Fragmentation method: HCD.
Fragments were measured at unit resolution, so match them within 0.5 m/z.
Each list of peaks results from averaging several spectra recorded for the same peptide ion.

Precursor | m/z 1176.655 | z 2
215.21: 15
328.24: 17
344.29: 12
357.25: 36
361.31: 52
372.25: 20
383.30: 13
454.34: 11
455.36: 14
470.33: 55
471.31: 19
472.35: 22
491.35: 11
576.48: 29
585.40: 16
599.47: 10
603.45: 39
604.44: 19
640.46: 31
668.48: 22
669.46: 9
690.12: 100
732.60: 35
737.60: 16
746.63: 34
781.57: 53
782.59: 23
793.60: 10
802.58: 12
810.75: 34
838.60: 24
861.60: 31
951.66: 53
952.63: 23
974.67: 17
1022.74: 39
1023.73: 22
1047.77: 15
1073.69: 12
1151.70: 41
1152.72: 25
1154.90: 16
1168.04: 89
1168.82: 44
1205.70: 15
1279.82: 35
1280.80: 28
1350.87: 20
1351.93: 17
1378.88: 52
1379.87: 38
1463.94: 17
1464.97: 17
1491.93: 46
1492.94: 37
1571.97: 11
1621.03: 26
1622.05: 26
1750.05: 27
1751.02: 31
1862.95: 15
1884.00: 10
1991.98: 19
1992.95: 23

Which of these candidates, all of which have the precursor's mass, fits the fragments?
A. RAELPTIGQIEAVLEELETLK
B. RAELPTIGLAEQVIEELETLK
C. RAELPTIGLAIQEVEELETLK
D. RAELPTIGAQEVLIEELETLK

Result: B, RAELPTIGLAEQVIEELETLK.

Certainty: very strong, 99%
Annotated peaks:
- y3, 361.31
- y5, 603.45
- y6, 732.60
- y7, 861.60
- y8, 974.67
- y9, 1073.69
- y14, 1571.97
- b3, 357.25
- b4, 470.33
- b6, 668.48
- b7, 781.57
- b8, 838.60
- b9, 951.66
- b10, 1022.74
- b11, 1151.70
- b11^2, 576.48
- b12, 1279.82
- b13, 1378.88
- b13^2, 690.12
- b14, 1491.93
- b14^2, 746.63
- b15, 1621.03
- b16, 1750.05
- y3-NH3, 344.29
- y4-H2O, 472.35
- y5-H2O, 585.40
- a13, 1350.87
- a14, 1463.94
- a6 or b12^2, 640.46
- p-H2O^2, 1168.04
- b4+i, 471.31
- y5+i, 604.44
- b6+i, 669.46
- b7+i, 782.59
- b9+i, 952.63
- b10+i, 1023.73
- b11+i, 1152.72
- b12+i, 1280.80
- b13+i, 1379.87
- b14+i, 1492.94
- b15+i, 1622.05
- b16+i, 1751.02